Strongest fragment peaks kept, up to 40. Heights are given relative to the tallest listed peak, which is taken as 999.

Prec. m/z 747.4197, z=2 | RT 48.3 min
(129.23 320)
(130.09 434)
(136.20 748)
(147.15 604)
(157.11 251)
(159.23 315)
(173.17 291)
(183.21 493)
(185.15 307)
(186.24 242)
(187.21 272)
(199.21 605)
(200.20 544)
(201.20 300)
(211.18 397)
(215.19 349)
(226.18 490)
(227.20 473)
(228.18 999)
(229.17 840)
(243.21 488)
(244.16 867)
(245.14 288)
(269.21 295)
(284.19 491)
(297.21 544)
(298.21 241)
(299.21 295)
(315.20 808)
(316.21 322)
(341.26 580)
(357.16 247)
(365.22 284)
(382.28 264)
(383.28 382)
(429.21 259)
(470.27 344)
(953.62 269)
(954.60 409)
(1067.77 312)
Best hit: ENAILSIIEQVHK - very high, 99%
Calculated mass: 1492.8249 Da; Precursor mass error: -0.1 ppm; Explained intensity: 29%; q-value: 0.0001; Taxon: Apis mellifera; Observed mass: 1492.825 Da
Peak assignments:
- 129.23: y1-18
- 147.15: y1
- 226.18: b2-18
- 244.16: b2
- 284.19: y2
- 297.21: b3-18
- 315.20: b3
- 365.22: y3-18
- 383.28: y3
- 953.62: y8

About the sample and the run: Sample: Apis mellifera. Recorded for this sample: material: hemocytes; extract: cell-surface tryptic shaving peptides. Proteolysis was carried out with trypsin. The measurements used Orbitrap Exploris 240 as the mass spectrometer and HCD for fragmentation. Low-resolution MS/MS; allow 0.5 m/z on fragment masses.